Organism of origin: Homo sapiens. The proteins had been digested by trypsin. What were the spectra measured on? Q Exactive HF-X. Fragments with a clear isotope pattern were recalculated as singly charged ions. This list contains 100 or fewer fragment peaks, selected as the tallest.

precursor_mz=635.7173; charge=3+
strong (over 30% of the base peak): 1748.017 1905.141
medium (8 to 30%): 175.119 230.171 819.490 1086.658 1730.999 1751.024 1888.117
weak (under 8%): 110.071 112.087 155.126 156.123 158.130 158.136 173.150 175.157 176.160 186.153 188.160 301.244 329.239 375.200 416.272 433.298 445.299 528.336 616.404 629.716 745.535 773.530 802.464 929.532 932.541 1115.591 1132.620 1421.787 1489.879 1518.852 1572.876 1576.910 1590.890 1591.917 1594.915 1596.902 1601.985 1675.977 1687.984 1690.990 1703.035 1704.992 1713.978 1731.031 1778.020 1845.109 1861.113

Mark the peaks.
| m/z | ion |
|---|---|
| 112.087 | immonium R-NH3 |
| 175.119 | y1 |
| 230.171 | whole tag |
| 301.244 | a1 |
| 329.239 | b1 |
| 375.200 | y3 |
| 416.272 | b2 |
| 629.716 | precursor-H2O+++ |
| 745.535 | a3 |
| 773.530 | b3 |
| 802.464 | y5-NH3 |
| 819.490 | y5 |
| 1086.658 | b6 |
| 1115.591 | y8-NH3 |
| 1132.620 | y8 |
| 1489.879 | y9 |
| 1576.910 | y10 |
| 1601.985 | b9 |
| 1703.035 | a10 |
| 1731.031 | b10 |
| 1905.141 | precursor |

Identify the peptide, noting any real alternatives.
[+229.1629]-VSK[+229.1629]PTDSK[+229.1629]AER (99%)

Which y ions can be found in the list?
y1, y3, y5, y8, y9 and y10.

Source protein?
Aspartate--tRNA ligase, mitochondrial (DARS2, Q6PI48), residues 633 to 643.

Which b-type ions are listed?
b1, b2, b3, b6, b9 and b10.